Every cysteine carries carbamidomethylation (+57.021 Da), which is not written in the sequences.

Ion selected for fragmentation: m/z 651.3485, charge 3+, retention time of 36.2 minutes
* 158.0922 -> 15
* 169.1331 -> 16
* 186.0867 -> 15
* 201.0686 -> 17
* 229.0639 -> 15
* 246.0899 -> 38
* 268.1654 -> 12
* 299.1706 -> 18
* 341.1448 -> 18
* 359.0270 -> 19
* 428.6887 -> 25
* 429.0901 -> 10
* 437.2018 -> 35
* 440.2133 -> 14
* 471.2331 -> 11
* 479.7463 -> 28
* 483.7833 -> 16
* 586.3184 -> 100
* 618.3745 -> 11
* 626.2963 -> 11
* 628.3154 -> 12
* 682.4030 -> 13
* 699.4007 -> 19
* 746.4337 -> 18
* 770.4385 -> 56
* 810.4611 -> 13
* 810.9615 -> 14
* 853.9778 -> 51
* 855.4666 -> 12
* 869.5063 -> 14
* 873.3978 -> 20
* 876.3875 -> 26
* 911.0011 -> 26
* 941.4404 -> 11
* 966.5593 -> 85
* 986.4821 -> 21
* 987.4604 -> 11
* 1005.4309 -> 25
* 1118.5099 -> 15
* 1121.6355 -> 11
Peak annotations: y5 (586.32), y6 (699.40), y7 (770.44), y8 (869.51), y9 (966.56), y9++ (483.78), y11++ (618.37), y12++ (682.40), y13++ (746.43), y14++ (810.46), y15++ (853.98), y16++ (911.00), b2 (246.09), b7 (873.40), b7++ (437.20), b8 (986.48), b2-NH3 (229.06), b7-NH3++ (428.69), int PVA (268.17), int PEN (341.14), int PENV (440.21), y14++ M+1 (810.96)
Putative peptide: MNSQQQRIPVALPENVK
Confidence: confident
Mods: none
Calculated monoisotopic mass: 1951.0309 Da
Mass error: -3.7 ppm
Cleavages seen: 12 of 16
Source protein: MORC family CW-type zinc finger protein 1 (MORC1, Q86VD1)
Species: Homo sapiens
Precursor neutral mass: 1951.024 Da

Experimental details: Sample organism: Homo sapiens. Protein cleavage by trypsin. Fragmented by HCD.